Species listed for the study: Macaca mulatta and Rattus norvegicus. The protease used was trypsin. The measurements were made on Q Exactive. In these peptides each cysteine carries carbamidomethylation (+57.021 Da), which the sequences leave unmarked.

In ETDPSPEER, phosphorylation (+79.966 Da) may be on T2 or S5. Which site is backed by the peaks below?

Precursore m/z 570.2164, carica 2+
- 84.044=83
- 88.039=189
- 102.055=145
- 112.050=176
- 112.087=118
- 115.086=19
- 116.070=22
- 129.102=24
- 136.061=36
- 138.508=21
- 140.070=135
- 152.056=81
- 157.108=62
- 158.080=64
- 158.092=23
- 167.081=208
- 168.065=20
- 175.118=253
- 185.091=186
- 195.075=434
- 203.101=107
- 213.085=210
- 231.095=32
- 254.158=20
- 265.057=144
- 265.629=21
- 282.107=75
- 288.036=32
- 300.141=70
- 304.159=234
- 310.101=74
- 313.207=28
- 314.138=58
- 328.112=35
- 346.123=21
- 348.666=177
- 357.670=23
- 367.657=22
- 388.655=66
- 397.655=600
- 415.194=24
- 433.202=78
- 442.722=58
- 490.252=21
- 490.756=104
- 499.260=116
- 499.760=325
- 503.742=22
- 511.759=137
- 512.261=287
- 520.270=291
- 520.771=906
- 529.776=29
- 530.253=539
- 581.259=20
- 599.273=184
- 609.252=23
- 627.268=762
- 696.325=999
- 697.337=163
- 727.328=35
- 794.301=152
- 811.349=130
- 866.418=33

The modification sits at S5, so the peptide is ETDPS[+79.9663]PEER. b(2) at 231.095, y(6)^2+ at 397.655 and y(6) at 794.301 can be matched with the modification on S5, but not with it on T2.

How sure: 99%
Peak identities:
y(6)-H3PO4 696.33
y(6)^2+ 397.66
y(4) 530.25
y(1) 175.12
y(2) 304.16
b(2)-H2O 213.09
Imm-D 88.04
y(5)-H3PO4 599.27
y(6)-H3PO4^2+ 348.67
y(6) 794.30
a(1) 102.06
PS[+79.9663] internal 265.06
y(7)-H3PO4 811.35
Imm-R-NH3 112.09
a(2) 203.10
Imm-E-H2O 84.04
y(3) 433.20
y(5)-H3PO4^2+ 300.14
y(1)-H2O 157.11
b(3)-H2O 328.11
b(2) 231.10
y(3)-H2O 415.19
b(6)-H3PO4 609.25
y(1)-NH3 158.09
y(4)^2+ 265.63
b(3) 346.12